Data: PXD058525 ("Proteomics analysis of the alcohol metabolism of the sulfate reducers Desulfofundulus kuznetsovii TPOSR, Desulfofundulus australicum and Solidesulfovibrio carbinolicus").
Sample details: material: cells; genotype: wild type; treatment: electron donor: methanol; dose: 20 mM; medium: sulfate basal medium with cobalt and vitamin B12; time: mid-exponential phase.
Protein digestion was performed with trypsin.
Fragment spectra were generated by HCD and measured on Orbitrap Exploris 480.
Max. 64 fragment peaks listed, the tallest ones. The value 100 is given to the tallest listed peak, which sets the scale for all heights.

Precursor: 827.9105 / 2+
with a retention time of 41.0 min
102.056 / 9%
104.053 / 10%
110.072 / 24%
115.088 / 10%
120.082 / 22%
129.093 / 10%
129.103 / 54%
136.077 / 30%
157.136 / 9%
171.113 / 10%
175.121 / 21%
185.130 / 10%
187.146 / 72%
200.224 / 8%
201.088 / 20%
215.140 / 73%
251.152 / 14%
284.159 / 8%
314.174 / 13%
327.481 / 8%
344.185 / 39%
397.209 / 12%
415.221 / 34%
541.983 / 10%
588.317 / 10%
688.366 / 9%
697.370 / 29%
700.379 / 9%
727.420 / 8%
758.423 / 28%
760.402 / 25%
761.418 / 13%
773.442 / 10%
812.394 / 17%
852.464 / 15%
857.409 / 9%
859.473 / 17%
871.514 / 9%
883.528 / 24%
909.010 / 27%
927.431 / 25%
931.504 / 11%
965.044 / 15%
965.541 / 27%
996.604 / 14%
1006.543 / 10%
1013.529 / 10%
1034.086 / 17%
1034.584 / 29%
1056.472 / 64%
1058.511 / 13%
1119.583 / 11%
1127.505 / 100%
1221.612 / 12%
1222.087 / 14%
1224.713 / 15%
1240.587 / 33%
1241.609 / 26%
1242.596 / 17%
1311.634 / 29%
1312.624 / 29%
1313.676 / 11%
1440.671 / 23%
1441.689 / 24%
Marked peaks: 175.121 = y1, 697.370 = y5, 812.394 = y6, 927.431 = y7, 1056.472 = y8, 1127.505 = y9, 1240.587 = y10, 1311.634 = y11, 1440.671 = y12, 215.140 = b2, 344.185 = b3, 415.221 = b4, 397.209 = b4-18, 187.146 = a2, 157.136 = internal AL-28, 185.130 = internal AL, 201.088 = internal EA, 314.174 = internal LEA, 102.056 = Imm-E, 120.082 = Imm-F
Best hit: TLEALAEDDFFVER
Posterior probability: 99%
Modifications: none; Formula: C74H111N17O26; Theoretical neutral mass: 1653.7886 Da; Intensity explained: 48%; Cleavages seen: 9 of 13; From protein: Alpha-glucan phosphorylase (C3Y92_19675, A0A4P6HPV6); Measured neutral mass: 1653.806 Da; Residues the ladder does not order: T1-L2, F10-E13